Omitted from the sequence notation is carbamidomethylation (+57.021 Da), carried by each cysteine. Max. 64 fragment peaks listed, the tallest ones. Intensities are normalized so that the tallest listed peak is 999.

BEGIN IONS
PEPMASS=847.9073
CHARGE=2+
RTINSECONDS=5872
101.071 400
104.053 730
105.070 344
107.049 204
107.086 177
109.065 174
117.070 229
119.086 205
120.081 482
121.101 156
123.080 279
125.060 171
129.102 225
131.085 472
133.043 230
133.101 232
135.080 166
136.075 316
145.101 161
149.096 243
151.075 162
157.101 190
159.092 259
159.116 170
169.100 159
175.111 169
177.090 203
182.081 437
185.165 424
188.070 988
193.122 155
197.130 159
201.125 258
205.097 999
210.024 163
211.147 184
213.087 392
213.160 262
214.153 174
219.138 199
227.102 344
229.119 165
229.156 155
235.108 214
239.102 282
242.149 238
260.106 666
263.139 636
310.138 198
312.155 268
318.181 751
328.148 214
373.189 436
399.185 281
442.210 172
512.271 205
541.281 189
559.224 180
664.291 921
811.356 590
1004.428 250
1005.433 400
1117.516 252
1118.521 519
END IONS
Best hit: AMPETAIGLFPDVGGGY (90%)
Formula: C77H115N17O24S | Calculated monoisotopic mass: 1693.8022 Da | Intensity explained: 19% | Backbone bonds with an ion: 4 of 16 | Protein: 3-hydroxyisobutyryl-CoA hydrolase, mitochondrial (HIBCH, Q6NVY1) | Protein's organism: Homo sapiens | Order not fixed by the main ion series: A1-L9, P11-G15
Ions assigned:
mz,ion
182.081,y1
239.102,y2
664.291,y7
811.356,y8
104.053,imm M
120.081,imm F
136.075,imm Y

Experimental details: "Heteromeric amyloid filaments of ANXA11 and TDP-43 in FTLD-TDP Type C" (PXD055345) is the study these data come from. Organism: Homo sapiens. Proteolysis: chymotrypsin. The instrument in this experiment was Q Exactive Plus; ions were fragmented by HCD.